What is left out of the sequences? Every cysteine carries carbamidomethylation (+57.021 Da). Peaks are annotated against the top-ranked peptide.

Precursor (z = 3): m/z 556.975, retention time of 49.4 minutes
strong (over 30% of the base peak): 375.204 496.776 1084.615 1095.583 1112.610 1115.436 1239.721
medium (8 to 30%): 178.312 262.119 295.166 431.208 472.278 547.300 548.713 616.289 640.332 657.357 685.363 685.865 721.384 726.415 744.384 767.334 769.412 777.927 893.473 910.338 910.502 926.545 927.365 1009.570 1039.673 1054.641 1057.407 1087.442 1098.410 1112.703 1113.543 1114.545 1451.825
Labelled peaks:
431.208 → c_5
472.278 → z_5+1
616.289 → c_7
640.332 → b_13-17^2
657.357 → c_13^2
685.865 → c_14^2
721.384 → c_15^2
744.384 → c_8
769.412 → b_16^2
777.927 → c_16^2
926.545 → z_9
1054.641 → z_10
1239.721 → z_12
1451.825 → z_15+1
Peptide candidates:
1. MAGPGNAKKVVENGALL | high, 90%
Molecular formula: C72H125N21O22S | Intensity explained: 24% | Protein: Dystroglycan 1 (DAG1, Q14118) | Residues: 242-258 | Order not fixed by the main ion series: M1-G5, N6-A7, K9-N13

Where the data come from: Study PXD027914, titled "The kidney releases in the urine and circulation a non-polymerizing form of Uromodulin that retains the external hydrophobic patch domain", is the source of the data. Organism: Homo sapiens. Sample details: method: Orbitrap Fusion Lumos, chymotrypsin digest, EThcD. Digestion of the proteins employed chymotrypsin. Fragmentation by EThcD.